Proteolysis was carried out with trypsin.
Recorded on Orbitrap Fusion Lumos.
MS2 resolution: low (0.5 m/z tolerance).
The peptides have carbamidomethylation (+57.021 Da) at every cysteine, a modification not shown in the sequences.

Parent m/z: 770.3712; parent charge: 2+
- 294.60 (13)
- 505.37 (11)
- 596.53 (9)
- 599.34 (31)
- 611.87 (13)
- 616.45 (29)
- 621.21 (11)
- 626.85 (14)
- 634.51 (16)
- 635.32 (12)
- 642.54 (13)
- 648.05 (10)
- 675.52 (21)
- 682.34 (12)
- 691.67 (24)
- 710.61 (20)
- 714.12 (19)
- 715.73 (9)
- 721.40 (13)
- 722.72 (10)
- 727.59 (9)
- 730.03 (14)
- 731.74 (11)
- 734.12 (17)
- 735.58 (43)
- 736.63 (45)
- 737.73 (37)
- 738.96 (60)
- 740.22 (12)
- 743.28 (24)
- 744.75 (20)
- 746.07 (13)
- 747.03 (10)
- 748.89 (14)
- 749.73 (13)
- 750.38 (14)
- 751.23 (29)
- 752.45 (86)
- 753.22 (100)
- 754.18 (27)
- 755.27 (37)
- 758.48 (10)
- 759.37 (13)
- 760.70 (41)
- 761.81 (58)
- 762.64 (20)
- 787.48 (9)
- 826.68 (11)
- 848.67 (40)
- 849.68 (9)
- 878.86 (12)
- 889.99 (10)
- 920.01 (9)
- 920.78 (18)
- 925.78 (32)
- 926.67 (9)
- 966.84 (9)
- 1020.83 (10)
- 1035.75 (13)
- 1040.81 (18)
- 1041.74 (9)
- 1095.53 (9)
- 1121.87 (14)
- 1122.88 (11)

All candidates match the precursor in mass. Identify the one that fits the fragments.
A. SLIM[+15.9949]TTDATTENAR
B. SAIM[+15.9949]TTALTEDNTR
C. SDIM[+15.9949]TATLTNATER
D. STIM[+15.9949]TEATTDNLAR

SAIM[+15.9949]TTALTEDNTR, labeled B. Matched b and y ions per candidate: 3 for A, 9 for B, 4 for C and 1 for D.

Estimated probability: 0.99
Fragment ions: y4 505.37, b6 621.21, y6 735.58, b8-18 787.48, y7 848.67, y7 13C 849.68